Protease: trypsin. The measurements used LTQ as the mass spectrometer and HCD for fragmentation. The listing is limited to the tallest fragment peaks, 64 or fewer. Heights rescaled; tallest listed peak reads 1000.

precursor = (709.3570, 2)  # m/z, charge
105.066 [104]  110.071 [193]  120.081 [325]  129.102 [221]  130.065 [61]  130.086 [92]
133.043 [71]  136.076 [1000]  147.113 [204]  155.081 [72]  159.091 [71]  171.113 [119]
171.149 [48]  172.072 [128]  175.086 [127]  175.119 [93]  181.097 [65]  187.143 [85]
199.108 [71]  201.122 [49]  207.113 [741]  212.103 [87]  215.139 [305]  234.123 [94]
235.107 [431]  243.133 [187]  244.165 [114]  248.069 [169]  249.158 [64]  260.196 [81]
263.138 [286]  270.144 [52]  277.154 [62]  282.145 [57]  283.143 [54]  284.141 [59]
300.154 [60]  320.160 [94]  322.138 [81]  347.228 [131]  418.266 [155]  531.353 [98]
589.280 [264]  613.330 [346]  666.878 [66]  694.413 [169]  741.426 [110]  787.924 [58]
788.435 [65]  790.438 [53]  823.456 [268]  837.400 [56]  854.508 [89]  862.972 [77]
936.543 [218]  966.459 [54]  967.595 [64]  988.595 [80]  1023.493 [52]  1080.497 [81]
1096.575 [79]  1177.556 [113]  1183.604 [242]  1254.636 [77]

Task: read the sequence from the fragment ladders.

Precursor record: m/z 709.3570 | charge 2+ | neutral mass 1416.699 Da.

y series, C-terminal residue first, counted from water plus a proton (19.018):
y1 147.113: +128.095 = K
y2 260.196: +113.083 = L/I
y3 347.228: +87.032 = S
y4 418.266: +71.038 = A
y5 531.353: +113.087 = L/I
y6 694.413: +163.060 = Y
y7 823.456: +129.043 = E
y8 936.543: +113.087 = L/I
y9 1096.575: +160.032 = C(+57.02)
y10 1183.604: +87.029 = S
y11 1254.636: +71.032 = A
Step from the last y ion to MH+: 163.07 = Y

Start at 1.007 (a proton) and follow the b series from the N-terminus:
b2 235.107: +234.100 = a gap consistent with A + Y, or F + S, or H + P
b3 322.138: +87.031 = S

Result: YASC[Carbamidomethyl]LEYLASLK, 1416.696 Da (calculated). Telling L from I takes more than these masses.

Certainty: confident, 99%
Explained peaks:
ion	m/z
y1-H2O	129.102
y1-NH3	130.086
immonium C(cam)	133.043
immonium Y	136.076
y1	147.113
int(SL)	201.122
a2	207.113
int(LE-CO)	215.139
b2	235.107
int(LE)	243.133
int(SC[Carbamidomethyl])	248.069
int(YL-CO)	249.158
y2	260.196
int(YL)	277.154
b3	322.138
y3	347.228
y4	418.266
y5	531.353
y6	694.413
y7	823.456
y8	936.543
y9	1096.575
y10	1183.604
y11	1254.636